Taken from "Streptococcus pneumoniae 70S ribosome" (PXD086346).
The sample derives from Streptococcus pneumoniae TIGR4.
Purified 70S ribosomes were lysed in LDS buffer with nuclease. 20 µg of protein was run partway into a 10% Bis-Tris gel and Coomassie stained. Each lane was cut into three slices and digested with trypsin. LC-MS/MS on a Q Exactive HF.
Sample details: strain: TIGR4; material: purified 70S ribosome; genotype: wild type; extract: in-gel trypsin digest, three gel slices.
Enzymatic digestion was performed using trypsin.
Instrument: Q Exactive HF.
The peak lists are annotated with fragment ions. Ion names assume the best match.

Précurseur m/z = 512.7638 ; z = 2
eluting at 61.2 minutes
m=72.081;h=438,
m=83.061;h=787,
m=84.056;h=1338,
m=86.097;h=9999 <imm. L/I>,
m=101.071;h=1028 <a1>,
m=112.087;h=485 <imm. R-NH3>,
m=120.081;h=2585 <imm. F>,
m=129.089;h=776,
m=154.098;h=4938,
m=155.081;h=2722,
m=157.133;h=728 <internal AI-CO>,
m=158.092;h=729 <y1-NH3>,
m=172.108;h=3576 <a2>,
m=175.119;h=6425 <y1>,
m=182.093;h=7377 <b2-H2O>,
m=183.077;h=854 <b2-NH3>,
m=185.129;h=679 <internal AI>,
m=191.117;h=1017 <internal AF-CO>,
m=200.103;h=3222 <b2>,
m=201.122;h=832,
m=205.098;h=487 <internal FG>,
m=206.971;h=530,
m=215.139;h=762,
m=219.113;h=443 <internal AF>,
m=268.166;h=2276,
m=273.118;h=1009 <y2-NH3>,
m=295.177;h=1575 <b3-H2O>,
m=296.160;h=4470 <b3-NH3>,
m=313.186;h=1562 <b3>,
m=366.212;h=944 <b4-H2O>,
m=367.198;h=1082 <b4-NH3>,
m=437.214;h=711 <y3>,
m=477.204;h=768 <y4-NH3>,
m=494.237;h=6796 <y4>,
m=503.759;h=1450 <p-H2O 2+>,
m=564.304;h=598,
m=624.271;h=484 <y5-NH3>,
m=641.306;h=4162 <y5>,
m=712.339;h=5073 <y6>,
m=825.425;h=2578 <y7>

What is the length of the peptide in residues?
Length: 9 residues.

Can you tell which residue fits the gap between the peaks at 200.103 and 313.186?
The difference is 113.083, which corresponds to leucine or isoleucine (L/I), residue mass 113.084.

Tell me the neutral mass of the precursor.
Applying (m/z − 1.00728) × 2 yields 1023.513 Da.

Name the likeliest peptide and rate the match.
#1 QAIAFGFDR (0.90)
#2 QALAFGFDR (0.10)
These differ only by I and L, which have the same mass.

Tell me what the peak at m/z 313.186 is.
The peak at m/z 313.186 is the ion b3, which here means the first 3 residues (QAI), charge 1+.